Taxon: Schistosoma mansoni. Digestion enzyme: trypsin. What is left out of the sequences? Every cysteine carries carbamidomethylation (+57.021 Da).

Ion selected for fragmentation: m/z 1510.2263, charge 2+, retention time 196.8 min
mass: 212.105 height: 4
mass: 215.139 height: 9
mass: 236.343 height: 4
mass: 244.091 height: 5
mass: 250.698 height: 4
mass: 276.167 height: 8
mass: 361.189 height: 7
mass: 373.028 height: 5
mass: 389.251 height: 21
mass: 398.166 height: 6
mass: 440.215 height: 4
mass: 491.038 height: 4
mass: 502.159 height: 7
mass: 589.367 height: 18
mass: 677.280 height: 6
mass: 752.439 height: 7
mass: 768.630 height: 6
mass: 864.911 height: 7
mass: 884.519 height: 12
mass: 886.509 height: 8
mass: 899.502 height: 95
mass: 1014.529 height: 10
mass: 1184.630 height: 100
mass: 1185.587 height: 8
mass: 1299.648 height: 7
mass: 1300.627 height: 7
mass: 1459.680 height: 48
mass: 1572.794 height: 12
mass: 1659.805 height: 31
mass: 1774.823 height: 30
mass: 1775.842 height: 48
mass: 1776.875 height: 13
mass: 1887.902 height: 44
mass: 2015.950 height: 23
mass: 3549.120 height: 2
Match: TLSSSAQTNLEIDSLCDGIDFYTVITR [firm]
Modifications: only the fixed ones
Elemental formula: C129H207N33O48S
Theoretical neutral mass: 3018.4492 Da
Precursor mass error: -3.7 ppm
Explained intensity: 70%
Bonds covered: 14 of 26
Stretches of unproven order: T1-L2, S3-E11, G18-I19, T23-V24, T26-R27
Fragment ions:
| m/z | ion |
|---|---|
| 1184.63 | y10 |
| 899.50 | y7 |
| 1459.68 | y12 |
| 1887.90 | y16 |
| 1659.81 | y14 |
| 1774.82 | y15 |
| 389.25 | y3 |
| 589.37 | y5 |
| 1572.79 | y13 |
| 1014.53 | y8 |
| 215.14 | b2 |
| 276.17 | y2 |
| 1299.65 | y11 |
| 752.44 | y6 |